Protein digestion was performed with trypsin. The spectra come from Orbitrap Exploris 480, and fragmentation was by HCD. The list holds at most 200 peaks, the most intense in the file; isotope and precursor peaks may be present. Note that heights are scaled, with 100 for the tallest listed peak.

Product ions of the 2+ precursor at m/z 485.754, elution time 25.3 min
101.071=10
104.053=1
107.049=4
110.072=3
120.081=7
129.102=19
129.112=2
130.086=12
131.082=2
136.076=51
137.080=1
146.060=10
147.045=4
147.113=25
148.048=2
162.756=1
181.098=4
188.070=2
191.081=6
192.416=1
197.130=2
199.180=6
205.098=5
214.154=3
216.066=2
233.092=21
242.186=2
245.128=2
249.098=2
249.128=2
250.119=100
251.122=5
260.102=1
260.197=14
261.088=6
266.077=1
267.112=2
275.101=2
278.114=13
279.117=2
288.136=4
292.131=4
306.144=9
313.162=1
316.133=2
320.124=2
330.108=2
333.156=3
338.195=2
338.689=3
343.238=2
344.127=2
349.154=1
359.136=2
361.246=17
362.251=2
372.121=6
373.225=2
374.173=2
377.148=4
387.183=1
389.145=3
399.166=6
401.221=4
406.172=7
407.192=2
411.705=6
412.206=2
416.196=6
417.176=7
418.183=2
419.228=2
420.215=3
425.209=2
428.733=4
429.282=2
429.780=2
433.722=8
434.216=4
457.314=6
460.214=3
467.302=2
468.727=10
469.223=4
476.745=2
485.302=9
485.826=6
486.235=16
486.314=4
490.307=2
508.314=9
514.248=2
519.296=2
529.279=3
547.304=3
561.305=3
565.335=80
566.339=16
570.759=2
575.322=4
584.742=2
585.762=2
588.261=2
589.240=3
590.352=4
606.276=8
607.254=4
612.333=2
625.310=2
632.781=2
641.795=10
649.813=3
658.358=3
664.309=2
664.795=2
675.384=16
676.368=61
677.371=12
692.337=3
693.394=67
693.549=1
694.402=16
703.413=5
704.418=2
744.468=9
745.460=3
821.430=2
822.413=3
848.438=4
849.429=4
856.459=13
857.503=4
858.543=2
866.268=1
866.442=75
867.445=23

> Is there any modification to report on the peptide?
Negative.

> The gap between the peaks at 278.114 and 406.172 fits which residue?
The separation is 128.058, consistent with glutamine (Q) at residue mass 128.059.

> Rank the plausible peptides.
1) NYQGFTLK [confident, 99%]

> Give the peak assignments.
250.119,a2+
565.335,y5+
693.394,y6+
676.368,y6-NH3+
136.076,imm Y
147.113,y1+
129.102,y1-H2O+
361.246,y3+
675.384,y6-H2O+
694.402,y6+ M+1
566.339,y5+ M+1
260.197,y2+
856.459,y7+
278.114,b2+
130.086,y1-NH3+
677.371,y6-NH3+ M+1
101.071,imm Q
508.314,y4+
306.144,GFT internal
120.081,imm F
406.172,b3+
261.088,b2-NH3+
251.122,a2+ M+1
205.098,GF internal
292.131,YQ internal
288.136,GFT-H2O internal
428.733,y7++
420.215,y7-NH3++
389.145,b3-NH3+
333.156,QGF internal
338.689,y6-NH3++
419.228,GFTL internal
338.195,y6-H2O++
242.186,y2-H2O+
362.251,y3+ M+1
490.307,y4-H2O+
343.238,y3-H2O+
476.745,p-H2O++
279.117,b2+ M+1
137.080,imm Y M+1
260.102,b2-H2O+
349.154,YQG internal

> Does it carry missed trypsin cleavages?
It has none.